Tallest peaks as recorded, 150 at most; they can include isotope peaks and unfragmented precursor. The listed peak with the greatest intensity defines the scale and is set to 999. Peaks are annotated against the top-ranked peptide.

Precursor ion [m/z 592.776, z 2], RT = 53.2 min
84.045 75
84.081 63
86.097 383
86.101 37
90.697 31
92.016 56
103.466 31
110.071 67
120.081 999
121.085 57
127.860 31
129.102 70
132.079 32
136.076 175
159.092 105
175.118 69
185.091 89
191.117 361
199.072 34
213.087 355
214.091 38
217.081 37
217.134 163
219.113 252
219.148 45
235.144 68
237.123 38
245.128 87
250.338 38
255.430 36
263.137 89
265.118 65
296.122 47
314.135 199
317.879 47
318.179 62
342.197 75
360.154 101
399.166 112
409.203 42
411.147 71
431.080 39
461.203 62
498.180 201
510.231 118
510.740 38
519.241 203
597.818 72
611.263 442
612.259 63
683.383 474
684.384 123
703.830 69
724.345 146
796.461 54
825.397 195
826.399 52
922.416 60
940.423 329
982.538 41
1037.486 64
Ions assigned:
175.118	y1 +R
411.147	y3 +C(mmts)S
498.180	y4 +S
611.263	y5 +L
724.345	y6 +I
825.397	y7 +T
940.423	y8 +D
519.241	y9 2+ +P
245.128	b2 +FP
360.154	b3 +D
461.203	b4 +T
922.416	y8-H2O
510.231	y9-H2O 2+
217.134	a2
185.091	int PD-CO
199.072	int DT-H2O
213.087	int PD
217.081	int DT
296.122	int PDT-H2O
314.135	int PDT
86.097	Imm-L/I
120.081	Imm-F
121.085	Imm-F M+1
214.091	int PD M+1
826.399	y7 M+1
Best candidate: FPDTILSC(mmts)SR
Reliability: confident, 99%
Molecular formula: C50H81N13O16S2 | Bonds covered: 8 of 9 | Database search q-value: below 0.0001 | Residues whose order the peaks leave open: C8-S9

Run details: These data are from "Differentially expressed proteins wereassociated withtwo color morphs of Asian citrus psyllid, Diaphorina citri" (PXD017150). Origin (species): Diaphorina citri. Protease for the digest: trypsin. MS instrument: Q Exactive.